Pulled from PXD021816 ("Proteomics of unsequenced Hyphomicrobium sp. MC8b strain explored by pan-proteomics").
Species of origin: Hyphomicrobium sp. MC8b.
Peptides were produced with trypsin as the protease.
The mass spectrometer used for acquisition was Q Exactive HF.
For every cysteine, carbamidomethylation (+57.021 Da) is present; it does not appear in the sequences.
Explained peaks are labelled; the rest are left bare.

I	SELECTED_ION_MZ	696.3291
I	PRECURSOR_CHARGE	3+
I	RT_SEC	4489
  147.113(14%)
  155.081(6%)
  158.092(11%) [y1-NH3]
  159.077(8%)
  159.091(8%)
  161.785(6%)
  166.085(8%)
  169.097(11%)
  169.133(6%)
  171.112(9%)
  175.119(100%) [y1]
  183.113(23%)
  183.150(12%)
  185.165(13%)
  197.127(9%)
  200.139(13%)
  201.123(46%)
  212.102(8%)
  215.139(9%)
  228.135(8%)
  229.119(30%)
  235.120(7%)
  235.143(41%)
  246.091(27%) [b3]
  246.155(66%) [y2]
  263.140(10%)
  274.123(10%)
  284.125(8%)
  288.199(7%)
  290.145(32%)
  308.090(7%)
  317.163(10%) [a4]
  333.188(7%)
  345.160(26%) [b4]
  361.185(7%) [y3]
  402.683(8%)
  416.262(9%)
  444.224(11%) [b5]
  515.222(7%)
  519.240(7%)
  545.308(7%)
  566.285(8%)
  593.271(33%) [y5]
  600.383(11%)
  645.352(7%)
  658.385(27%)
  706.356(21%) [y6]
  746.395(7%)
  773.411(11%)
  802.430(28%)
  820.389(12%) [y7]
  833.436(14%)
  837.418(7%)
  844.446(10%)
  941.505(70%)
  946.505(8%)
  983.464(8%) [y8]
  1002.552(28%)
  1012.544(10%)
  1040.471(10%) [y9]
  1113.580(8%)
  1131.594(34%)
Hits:
- GGMVVICAGTTGYNLTMDAR 99%
Modifications: only the fixed ones
Calculated mass: 2085.9646 Da
Matched intensity: 33%
Cleavages seen: 11 of 19
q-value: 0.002
Order not fixed by the main ion series: G1-M3, I6-T11, T16-M17